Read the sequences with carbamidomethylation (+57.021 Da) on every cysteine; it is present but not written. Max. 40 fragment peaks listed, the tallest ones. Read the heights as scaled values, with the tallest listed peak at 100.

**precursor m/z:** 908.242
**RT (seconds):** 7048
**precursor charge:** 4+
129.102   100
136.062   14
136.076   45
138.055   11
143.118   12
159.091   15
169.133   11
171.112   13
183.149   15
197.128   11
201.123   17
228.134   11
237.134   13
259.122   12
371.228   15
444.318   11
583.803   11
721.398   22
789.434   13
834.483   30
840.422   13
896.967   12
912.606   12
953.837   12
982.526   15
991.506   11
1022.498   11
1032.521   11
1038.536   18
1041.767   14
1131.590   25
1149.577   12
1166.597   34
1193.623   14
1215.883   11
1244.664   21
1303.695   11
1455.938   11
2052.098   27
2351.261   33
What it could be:
1. HVTVIGGGLM(ox)GAGIAQVAAATGHTVVLVDQTEDILAK as its M+1 isotope (prob. 0.65)
2. HVTVIGGGLM(ox)GAGIAQ(deam)VAAATGHTVVLVDQTEDILAK (prob. 0.20)
The 1 Da shift has two readings: isotope or deamidation.
Observed mass: 3628.939 Da (M+1 peak)
Assignments, taking the likeliest candidate: 129.10 y1-H2O, 1166.60 b13, 834.48 b9, 2052.10 y20, 1131.59 y10, 721.40 b8, 1244.66 y11, 1038.54 b11, 201.12 y2-NH3, 371.23 TVIG internal, 982.53 y19-NH3^2, 237.13 b2, 789.43 y7, 1032.52 y9, 583.80 b13^2, 228.13 IGG internal, 444.32 y4

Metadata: Experimental condition: organism: Rhyparobia maderae; material: brain and retrocerebral complex; health: healthy adult male; extract: 50% methanol, 1% formic acid. The protein sample was treated with trypsin for digestion. Instrument | Q Exactive Plus.